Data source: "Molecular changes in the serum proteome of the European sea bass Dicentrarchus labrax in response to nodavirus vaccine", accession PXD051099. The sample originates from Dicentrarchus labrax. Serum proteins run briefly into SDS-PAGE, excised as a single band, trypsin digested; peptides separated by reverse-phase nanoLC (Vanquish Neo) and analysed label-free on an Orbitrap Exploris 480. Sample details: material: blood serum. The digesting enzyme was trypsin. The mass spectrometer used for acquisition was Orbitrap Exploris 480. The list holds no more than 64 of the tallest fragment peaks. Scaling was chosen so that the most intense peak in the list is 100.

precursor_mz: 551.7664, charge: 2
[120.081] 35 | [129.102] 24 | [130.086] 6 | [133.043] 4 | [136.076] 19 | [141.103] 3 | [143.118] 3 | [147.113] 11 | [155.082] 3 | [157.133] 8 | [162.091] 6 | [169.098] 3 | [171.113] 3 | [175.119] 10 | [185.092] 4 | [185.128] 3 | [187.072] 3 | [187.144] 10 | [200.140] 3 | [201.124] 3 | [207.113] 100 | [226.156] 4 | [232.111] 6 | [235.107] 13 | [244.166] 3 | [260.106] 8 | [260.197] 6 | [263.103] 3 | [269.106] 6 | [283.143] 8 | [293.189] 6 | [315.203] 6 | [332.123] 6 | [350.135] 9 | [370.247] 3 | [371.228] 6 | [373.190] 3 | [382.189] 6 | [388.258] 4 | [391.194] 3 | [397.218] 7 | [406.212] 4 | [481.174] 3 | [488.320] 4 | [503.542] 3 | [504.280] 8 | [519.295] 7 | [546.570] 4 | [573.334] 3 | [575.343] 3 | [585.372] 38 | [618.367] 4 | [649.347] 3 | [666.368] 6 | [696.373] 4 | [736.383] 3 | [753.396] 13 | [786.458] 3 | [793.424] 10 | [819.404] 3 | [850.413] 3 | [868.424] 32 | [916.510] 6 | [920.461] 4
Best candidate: SFDSFMQLK
Match confidence: 99%
Lower-ranked matches: none
Modified residues: none; Calculated monoisotopic mass: 1101.5165 Da; Precursor error: +1.6 ppm; Share of listed intensity explained: 56%; Protein's organism: Dicentrarchus labrax; Precursor neutral mass: 1101.518 Da
Assigned peaks:
[120.081] 35 (immonium F) | [129.102] 24 (y1-18) | [130.086] 6 (y1-17) | [133.043] 4 (unknown) | [136.076] 19 (unknown) | [141.103] 3 (unknown) | [143.118] 3 (unknown) | [147.113] 11 (y1) | [155.082] 3 (unknown) | [157.133] 8 (unknown) | [162.091] 6 (unknown) | [169.098] 3 (unknown) | [171.113] 3 (unknown) | [175.119] 10 (unknown) | [185.092] 4 (unknown) | [185.128] 3 (unknown) | [187.072] 3 (unknown) | [187.144] 10 (unknown) | [200.140] 3 (unknown) | [201.124] 3 (unknown) | [207.113] 100 (a2) | [226.156] 4 (unknown) | [232.111] 6 (internal MQ-28) | [235.107] 13 (b2) | [244.166] 3 (unknown) | [260.106] 8 (internal MQ) | [260.197] 6 (y2) | [263.103] 3 (internal FD) | [269.106] 6 (unknown) | [283.143] 8 (unknown) | [293.189] 6 (unknown) | [315.203] 6 (unknown) | [332.123] 6 (b3-18) | [350.135] 9 (b3) | [370.247] 3 (y3-18) | [371.228] 6 (y3-17) | [373.190] 3 (internal MQL) | [382.189] 6 (unknown) | [388.258] 4 (y3) | [391.194] 3 (unknown) | [397.218] 7 (unknown) | [406.212] 4 (unknown) | [481.174] 3 (internal DSFM) | [488.320] 4 (unknown) | [503.542] 3 (unknown) | [504.280] 8 (unknown) | [519.295] 7 (y4) | [546.570] 4 (unknown) | [573.334] 3 (unknown) | [575.343] 3 (unknown) | [585.372] 38 (unknown) | [618.367] 4 (unknown) | [649.347] 3 (unknown) | [666.368] 6 (y5) | [696.373] 4 (unknown) | [736.383] 3 (unknown) | [753.396] 13 (y6) | [786.458] 3 (unknown) | [793.424] 10 (unknown) | [819.404] 3 (unknown) | [850.413] 3 (y7-18) | [868.424] 32 (y7) | [916.510] 6 (unknown) | [920.461] 4 (unknown)